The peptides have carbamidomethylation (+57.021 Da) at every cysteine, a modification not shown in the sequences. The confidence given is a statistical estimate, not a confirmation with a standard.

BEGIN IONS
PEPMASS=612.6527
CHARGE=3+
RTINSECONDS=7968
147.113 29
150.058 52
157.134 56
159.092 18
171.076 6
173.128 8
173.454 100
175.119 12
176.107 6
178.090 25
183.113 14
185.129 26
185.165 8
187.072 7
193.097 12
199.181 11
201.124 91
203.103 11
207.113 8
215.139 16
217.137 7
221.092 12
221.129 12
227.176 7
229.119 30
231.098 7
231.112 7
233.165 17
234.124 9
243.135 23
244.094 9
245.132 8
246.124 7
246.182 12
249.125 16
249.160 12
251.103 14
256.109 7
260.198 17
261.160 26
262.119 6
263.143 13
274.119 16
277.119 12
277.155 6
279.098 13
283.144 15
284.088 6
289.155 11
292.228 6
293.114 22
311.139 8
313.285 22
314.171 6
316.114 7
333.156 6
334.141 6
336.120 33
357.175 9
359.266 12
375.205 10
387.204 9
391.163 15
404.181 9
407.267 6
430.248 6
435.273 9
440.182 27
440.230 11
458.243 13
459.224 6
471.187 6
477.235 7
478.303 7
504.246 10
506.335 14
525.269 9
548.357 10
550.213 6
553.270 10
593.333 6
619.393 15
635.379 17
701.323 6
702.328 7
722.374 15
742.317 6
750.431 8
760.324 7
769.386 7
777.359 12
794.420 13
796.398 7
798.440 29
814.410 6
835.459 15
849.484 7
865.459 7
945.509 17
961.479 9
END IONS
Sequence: IEVNSMVDIIEDAFLK
Confidence in the match: probable, 90%
Modifications: none | Formula: C82H134N18O27S | Monoisotopic mass: 1834.9387 Da | Precursor mass error: -1.3 ppm | Intensity explained: 10% | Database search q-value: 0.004 | Protein match: Na/Pi-cotransporter II-like protein (HMPREF0397_2110, D5RFX5) | Taxon: Fusobacterium nucleatum | Precursor neutral mass: 1834.936 Da
Interpreted peaks: y1 = 147.113; a2 = 215.139; b2 = 243.135; y2 = 260.198; y3 = 407.267; y4 = 478.303; b5-H2O = 525.269; y5 = 593.333; y6 = 722.374; y7 = 835.459

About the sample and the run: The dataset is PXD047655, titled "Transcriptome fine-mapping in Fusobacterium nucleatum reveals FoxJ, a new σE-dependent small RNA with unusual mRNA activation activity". Sample origin: Fusobacterium nucleatum subsp. nucleatum ATCC 23726. Recorded for this sample: strain: ATCC 23726; material: cells; genome: NZ_CP028109.1. Protein digestion was performed with trypsin. Mass spectrometer Orbitrap Fusion, fragmentation HCD.